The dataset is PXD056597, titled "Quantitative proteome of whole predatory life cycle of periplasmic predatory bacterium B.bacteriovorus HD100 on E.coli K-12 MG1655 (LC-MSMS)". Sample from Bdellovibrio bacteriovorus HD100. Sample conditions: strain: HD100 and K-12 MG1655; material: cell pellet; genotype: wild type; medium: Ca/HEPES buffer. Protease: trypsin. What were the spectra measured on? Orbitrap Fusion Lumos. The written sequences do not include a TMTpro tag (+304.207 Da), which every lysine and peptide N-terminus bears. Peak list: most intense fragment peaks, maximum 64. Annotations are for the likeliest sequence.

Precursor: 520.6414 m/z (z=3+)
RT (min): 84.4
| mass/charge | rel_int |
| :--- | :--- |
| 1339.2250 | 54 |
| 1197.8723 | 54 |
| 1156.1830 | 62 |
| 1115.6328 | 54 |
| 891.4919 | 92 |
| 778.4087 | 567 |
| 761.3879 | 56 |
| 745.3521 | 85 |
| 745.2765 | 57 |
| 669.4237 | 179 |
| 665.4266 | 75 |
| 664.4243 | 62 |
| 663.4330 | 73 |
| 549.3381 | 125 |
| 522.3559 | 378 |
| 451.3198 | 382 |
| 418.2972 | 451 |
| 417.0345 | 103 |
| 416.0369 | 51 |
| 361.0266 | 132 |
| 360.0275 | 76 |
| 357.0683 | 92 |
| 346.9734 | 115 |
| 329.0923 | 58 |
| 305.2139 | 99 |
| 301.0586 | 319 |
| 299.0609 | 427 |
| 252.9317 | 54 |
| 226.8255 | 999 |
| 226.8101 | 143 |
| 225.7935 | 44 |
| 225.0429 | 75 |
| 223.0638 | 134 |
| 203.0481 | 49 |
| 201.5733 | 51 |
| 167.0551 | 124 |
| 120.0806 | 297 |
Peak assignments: {"451.3198": "y1", "522.3559": "y2", "669.4237": "y3", "418.2972": "b1", "549.3381": "b2", "778.4087": "b4", "891.4919": "b5", "761.3879": "b4-NH3", "120.0806": "F immonium", "305.2139": "whole tag"}
Suggested sequence: LMNDLFAK - very strong
Elemental formula: C59[13C]14H120N12[15N]4O18S | Calculated mass: 1558.9038 Da | Precursor mass error: -0.9 ppm | Share of listed intensity explained: 42% | Bond coverage: 6 of 7 | Organism: Bdellovibrio bacteriovorus | Observed mass: 1558.902 Da | Stretches of unproven order: N3-D4